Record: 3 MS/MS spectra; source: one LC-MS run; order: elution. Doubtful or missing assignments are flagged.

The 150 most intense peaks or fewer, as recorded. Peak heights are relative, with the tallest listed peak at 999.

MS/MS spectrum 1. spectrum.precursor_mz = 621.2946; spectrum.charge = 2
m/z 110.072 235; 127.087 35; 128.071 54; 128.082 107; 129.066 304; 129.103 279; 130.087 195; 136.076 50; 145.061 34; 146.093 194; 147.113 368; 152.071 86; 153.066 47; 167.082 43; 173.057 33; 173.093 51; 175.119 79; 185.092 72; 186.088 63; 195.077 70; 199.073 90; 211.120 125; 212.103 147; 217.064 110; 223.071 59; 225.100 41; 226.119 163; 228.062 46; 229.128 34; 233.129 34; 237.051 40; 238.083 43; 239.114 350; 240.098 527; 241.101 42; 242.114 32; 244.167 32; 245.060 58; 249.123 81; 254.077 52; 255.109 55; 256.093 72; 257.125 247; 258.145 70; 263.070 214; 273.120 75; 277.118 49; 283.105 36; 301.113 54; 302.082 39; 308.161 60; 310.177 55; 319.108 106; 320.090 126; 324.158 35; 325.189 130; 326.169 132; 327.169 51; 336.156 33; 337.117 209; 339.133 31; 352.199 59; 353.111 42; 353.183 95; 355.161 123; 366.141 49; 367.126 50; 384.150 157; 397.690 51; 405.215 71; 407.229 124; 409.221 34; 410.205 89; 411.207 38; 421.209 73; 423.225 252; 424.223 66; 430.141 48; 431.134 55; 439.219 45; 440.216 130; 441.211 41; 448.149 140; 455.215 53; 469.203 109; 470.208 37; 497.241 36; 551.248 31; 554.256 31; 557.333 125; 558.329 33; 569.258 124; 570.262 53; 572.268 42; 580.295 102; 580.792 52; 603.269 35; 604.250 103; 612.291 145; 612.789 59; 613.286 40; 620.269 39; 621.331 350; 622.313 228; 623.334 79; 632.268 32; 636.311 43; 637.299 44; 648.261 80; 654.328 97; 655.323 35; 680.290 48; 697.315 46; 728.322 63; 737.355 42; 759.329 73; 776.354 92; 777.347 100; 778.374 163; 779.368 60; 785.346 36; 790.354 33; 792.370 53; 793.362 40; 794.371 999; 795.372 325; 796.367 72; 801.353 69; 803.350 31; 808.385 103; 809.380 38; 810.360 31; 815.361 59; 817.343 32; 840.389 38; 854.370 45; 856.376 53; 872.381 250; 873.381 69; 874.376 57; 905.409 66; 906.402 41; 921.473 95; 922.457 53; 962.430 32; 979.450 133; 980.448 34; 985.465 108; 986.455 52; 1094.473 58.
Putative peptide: QQIGSSAM(+15.99)P(+15.99)YK [70%]
Ion assignments:
- 129.103: y1-18
- 130.087: y1-17
- 136.076: imm. Y
- 147.113: y1
- 229.128: a2
- 239.114: b2-18
- 240.098: b2-17
- 241.101: b2-17 isotope
- 257.125: b2
- 258.145: int IGS
- 310.177: y2
- 352.199: b3-18
- 353.183: b3-17
- 405.215: y3-18
- 409.221: b4-18
- 410.205: b4-17
- 411.207: b4-17 isotope
- 423.225: y3
- 497.241: b5-17
- 612.291: parent-18^2+
- 612.789: parent-18^2+ isotope
- 613.286: parent-18^2+ 2nd isotope
- 654.328: b7-18
- 728.322: y6
- 801.353: b8-18
- 808.385: y8-64
- 815.361: y7
- 854.370: y8-18
- 872.381: y8
- 873.381: y8 isotope
- 921.473: y9-64
- 985.465: y9

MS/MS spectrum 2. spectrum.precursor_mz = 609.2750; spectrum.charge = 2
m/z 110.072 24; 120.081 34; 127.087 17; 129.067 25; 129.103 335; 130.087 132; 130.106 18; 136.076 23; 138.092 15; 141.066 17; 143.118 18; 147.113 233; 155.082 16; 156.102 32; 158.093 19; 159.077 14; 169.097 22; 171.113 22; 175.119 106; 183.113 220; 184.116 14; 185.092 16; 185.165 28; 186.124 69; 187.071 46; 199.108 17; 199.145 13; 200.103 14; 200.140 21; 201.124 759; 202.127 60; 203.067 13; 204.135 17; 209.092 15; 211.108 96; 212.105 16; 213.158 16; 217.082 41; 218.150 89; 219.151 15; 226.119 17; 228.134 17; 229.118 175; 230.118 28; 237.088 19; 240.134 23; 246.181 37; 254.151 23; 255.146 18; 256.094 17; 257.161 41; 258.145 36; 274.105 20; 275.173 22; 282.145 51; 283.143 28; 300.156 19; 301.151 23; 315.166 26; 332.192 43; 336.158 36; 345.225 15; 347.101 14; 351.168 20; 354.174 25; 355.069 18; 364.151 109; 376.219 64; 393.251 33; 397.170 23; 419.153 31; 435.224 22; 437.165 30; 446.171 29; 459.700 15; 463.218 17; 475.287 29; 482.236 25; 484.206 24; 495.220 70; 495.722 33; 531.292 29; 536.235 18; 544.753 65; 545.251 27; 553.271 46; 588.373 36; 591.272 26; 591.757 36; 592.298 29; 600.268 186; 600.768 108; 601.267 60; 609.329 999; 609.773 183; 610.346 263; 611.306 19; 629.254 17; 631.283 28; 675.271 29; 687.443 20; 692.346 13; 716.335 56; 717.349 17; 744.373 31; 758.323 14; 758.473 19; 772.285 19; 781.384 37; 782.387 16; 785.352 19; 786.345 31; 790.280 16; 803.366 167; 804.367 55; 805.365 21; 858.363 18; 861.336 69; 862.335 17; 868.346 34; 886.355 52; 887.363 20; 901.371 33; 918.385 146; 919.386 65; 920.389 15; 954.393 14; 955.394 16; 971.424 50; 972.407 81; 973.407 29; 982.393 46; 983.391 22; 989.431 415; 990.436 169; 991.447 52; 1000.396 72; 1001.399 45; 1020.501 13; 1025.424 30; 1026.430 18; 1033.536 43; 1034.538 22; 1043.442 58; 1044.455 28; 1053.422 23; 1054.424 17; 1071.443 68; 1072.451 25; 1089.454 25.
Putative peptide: EVADSYAQNAK, carrying a sodium ion in place of a proton (+21.982 Da) at an undetermined site [90%]
Taxon: Homo sapiens
Ion assignments:
- 129.103: y1-18
- 130.087: y1-17
- 130.106: y1-18 isotope
- 136.076: imm. Y
- 143.118: int VA-28
- 147.113: y1
- 171.113: int VA
- 200.103: int AQ
- 200.140: y2-18
- 201.124: a2
- 202.127: a2 isotope
- 211.108: b2-18
- 218.150: y2
- 219.151: y2 isotope
- 229.118: b2
- 282.145: b3-18
- 300.156: b3
- 315.166: y3-17
- 332.192: y3
- 419.153: b4-18
- 437.165: b4
- 459.700: y8^2+
- 495.220: y9^2+
- 495.722: y9^2+ isotope
- 531.292: y5
- 536.235: y10-17^2+
- 544.753: y10^2+
- 545.251: y10^2+ isotope
- 600.268: parent-18^2+
- 600.768: parent-18^2+ isotope
- 601.267: parent-18^2+ 2nd isotope
- 781.384: y7
- 782.387: y7 isotope
- 858.363: a8
- 868.346: b8-18
- 886.355: b8
- 887.363: b8 isotope
- 901.371: y8-17
- 918.385: y8
- 919.386: y8 isotope
- 920.389: y8 2nd isotope
- 971.424: y9-18
- 972.407: y9-17
- 973.407: y9-17 isotope
- 982.393: b9-18
- 983.391: b9-18 isotope
- 989.431: y9
- 990.436: y9 isotope
- 991.447: y9 2nd isotope
- 1000.396: b9
- 1001.399: b9 isotope
- 1043.442: a10
- 1053.422: b10-18
- 1054.424: b10-18 isotope
- 1071.443: b10
- 1072.451: b10 isotope

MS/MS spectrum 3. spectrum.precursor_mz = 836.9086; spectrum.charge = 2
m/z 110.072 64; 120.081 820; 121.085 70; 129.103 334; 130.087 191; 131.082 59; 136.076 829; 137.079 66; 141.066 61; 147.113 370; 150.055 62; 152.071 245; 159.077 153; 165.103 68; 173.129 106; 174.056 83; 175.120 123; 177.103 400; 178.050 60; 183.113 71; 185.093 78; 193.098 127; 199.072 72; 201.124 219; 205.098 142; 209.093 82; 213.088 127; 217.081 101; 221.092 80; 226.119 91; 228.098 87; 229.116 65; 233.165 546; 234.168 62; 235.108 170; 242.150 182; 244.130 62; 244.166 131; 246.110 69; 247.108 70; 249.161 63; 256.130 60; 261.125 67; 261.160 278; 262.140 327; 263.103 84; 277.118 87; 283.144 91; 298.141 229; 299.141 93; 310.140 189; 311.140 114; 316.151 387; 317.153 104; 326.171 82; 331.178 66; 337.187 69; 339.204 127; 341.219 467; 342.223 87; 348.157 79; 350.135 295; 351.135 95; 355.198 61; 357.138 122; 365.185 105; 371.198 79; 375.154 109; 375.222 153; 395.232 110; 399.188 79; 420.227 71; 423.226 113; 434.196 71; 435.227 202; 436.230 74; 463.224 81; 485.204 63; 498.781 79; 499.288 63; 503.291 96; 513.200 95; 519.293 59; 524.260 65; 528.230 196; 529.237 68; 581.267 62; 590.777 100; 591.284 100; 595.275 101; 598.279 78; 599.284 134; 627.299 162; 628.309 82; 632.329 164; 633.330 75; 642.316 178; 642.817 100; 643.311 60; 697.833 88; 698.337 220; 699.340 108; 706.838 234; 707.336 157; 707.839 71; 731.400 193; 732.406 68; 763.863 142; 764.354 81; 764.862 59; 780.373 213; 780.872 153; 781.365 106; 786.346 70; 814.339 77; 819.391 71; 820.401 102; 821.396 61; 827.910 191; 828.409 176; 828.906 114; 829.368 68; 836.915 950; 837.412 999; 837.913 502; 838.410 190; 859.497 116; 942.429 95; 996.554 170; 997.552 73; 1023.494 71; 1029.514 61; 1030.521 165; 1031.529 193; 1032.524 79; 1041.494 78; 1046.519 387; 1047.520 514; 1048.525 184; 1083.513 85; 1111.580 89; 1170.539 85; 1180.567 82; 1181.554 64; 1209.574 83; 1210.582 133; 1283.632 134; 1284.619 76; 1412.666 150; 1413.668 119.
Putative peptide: LFEGDDHKVEQLDK [90%]
Mods: none | Precursor mass error: -4.6 ppm | Taxon: Homo sapiens | Order taken from the database: G4-D5
Ion assignments:
- 110.072: imm. H
- 120.081: imm. F
- 121.085: imm. F isotope
- 129.103: y1-18
- 130.087: y1-17
- 147.113: y1
- 233.165: a2
- 234.168: a2 isotope
- 244.130: y2-18
- 261.160: b2
- 262.140: y2
- 375.222: y3
- 498.781: y8^2+
- 503.291: y4
- 632.329: y5
- 633.330: y5 isotope
- 642.316: y11^2+
- 642.817: y11^2+ isotope
- 697.833: b12-17^2+
- 698.337: y12-17^2+
- 706.838: y12^2+
- 707.336: y12^2+ isotope
- 707.839: y12^2+ 2nd isotope
- 731.400: y6
- 732.406: y6 isotope
- 763.863: b13^2+
- 780.373: y13^2+
- 780.872: y13^2+ isotope
- 786.346: a7
- 814.339: b7
- 827.910: parent-18^2+
- 828.409: parent-18^2+ isotope
- 828.906: parent-18^2+ 2nd isotope
- 836.915: parent^2+
- 837.412: parent^2+ isotope
- 837.913: parent^2+ 2nd isotope
- 838.410: parent^2+ 3rd isotope
- 859.497: y7
- 942.429: b8
- 996.554: y8
- 997.552: y8 isotope
- 1023.494: b9-18
- 1041.494: b9
- 1111.580: y9
- 1170.539: b10
- 1209.574: y10-17
- 1283.632: y11
- 1412.666: y12
- 1413.668: y12 isotope

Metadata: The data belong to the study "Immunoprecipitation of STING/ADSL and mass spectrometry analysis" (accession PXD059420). The sample was sourced from Homo sapiens. Sample conditions: strain: BT-549; material: cells; genotype: Flag-STING expression; treatment: anti-Flag immunoprecipitation. The proteins were cleaved with trypsin. Tandem mass spectra were obtained on LTQ Orbitrap Elite by means of HCD fragmentation.